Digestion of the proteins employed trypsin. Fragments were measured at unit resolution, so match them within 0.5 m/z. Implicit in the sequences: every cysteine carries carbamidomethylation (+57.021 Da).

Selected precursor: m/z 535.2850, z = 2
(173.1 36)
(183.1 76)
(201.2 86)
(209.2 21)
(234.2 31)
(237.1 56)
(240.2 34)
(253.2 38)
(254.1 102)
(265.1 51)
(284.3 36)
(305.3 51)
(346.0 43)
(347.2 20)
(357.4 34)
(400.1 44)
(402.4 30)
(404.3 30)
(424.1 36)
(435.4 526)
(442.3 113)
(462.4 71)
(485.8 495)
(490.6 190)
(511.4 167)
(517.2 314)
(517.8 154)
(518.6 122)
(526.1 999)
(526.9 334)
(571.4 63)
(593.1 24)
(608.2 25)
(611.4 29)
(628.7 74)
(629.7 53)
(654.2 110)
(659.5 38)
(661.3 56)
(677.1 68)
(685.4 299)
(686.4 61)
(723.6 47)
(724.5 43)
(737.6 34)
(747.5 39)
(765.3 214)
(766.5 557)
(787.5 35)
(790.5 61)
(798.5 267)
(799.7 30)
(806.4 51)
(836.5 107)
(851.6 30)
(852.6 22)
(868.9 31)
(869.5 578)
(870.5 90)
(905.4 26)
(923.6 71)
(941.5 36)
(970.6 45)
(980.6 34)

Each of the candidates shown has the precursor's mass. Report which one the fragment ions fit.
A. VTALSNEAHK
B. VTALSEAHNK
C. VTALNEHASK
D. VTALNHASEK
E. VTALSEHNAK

Choice C (VTALNEHASK).

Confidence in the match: near certain
Peaks accounted for:
* 173.1 = a2
* 183.1 = b2-H2O
* 201.2 = b2
* 234.2 = y2
* 254.1 = b3-H2O
* 305.3 = y3
* 357.4 = a4
* 435.4 = y8^2+
* 442.3 = y4
* 485.8 = y9^2+
* 526.1 = p-H2O^2+
* 571.4 = y5
* 611.4 = b6-NH3
* 685.4 = y6
* 686.4 = y6 M+1
* 747.5 = b7-H2O
* 765.3 = b7
* 798.5 = y7
* 799.7 = y7 M+1
* 836.5 = b8
* 851.6 = y8-H2O
* 869.5 = y8
* 870.5 = y8 M+1
* 905.4 = b9-H2O
* 923.6 = b9
* 970.6 = y9